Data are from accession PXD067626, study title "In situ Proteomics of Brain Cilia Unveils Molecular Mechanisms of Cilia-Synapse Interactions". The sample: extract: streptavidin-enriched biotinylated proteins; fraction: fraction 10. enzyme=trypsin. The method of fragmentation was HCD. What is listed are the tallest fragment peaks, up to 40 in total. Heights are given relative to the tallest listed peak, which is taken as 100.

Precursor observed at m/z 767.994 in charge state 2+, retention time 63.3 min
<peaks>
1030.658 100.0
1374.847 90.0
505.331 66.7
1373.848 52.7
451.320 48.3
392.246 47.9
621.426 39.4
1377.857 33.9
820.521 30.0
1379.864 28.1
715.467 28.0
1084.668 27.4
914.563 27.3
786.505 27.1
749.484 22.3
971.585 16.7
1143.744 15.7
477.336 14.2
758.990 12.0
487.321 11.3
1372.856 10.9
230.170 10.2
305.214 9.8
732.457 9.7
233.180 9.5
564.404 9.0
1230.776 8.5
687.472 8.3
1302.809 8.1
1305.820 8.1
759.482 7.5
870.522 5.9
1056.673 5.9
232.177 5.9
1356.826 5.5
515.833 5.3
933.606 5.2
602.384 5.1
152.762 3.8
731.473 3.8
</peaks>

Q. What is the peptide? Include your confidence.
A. (+304.21)-SLPLAQGIK(+304.21) (almost certain, 99%)

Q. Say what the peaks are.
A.
  305.214 tag ion
  392.246 b(1)
  451.320 y(1)
  477.336 a(2)
  487.321 b(2)-18
  505.331 b(2)
  515.833 y(7)^2
  564.404 y(2)
  602.384 b(3)
  621.426 y(3)
  687.472 a(4)
  715.467 b(4)
  731.473 y(4)-18
  732.457 y(4)-17
  749.484 y(4)
  758.990 prec-18^2
  759.482 prec-17^2
  786.505 b(5)
  820.521 y(5)
  914.563 b(6)
  933.606 y(6)
  971.585 b(7)
  1030.658 y(7)
  1056.673 a(8)
  1084.668 b(8)
  1143.744 y(8)

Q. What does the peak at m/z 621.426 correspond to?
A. m/z 621.426 is y(3): the last 3 residues (GIK), charge 1+.

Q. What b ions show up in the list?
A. b1, b2, b3, b4, b5, b6, b7 and b8.

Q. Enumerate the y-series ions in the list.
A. y1, y2, y3, y4, y5, y6, y7 and y8.